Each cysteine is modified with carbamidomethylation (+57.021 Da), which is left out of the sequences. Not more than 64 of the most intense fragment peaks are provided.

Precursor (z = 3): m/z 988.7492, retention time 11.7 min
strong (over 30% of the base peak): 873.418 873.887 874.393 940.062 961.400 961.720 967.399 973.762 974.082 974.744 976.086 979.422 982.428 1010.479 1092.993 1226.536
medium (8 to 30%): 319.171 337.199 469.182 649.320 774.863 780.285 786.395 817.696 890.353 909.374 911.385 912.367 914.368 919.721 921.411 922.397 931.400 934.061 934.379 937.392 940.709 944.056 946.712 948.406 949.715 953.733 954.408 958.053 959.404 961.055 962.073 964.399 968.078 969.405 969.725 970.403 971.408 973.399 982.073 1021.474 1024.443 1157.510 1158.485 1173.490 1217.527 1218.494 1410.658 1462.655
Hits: unidentified
Neutral mass: 2963.226 Da

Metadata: Sample species: Homo sapiens. Proteins were digested with trypsin. Instrument for these spectra: Q Exactive HF.